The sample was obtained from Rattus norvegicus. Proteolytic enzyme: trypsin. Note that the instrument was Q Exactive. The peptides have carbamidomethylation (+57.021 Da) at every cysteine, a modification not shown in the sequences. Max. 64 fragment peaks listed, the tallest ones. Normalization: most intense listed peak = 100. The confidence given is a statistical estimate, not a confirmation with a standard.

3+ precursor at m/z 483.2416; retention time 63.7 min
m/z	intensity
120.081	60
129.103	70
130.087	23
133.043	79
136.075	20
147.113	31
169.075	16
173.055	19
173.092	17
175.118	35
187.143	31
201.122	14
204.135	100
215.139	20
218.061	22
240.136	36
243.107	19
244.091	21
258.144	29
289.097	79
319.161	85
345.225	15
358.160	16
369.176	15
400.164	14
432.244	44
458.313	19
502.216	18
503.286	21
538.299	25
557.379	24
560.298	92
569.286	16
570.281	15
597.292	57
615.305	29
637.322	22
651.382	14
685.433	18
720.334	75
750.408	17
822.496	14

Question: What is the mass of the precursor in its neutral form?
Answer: Applying (m/z − 1.00728) × 3 yields 1446.703 Da.

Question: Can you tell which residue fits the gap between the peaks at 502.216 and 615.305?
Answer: Gap of 113.089 observed, consistent with residue mass 113.084 for leucine or isoleucine (L/I).

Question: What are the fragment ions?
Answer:
147.113	y1+
204.135	y2+
319.161	y3+
432.244	y4+
503.286	y5+
560.298	y6+
720.334	y7+
258.144	b2+
502.216	b4+
615.305	b5+
129.103	y1-H2O+
130.087	y1-NH3+
240.136	b2-H2O+
369.176	b3-H2O+
597.292	b5-H2O+
173.055	internal DG
218.061	internal CG
289.097	internal CGA
358.160	internal EDL
133.043	immonium C(cam)

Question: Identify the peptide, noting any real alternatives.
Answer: EKEDLLCGAIDGK, 99%

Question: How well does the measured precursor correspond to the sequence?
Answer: The error is +0.4 ppm, given a calculated m/z of 483.2414.

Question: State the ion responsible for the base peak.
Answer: m/z 204.135 is due to y2+, that is, the last 2 residues (GK), charge 1+.

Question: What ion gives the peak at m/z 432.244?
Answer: m/z 432.244 is assigned as y4+, that is, the last 4 residues (IDGK), charge 1+.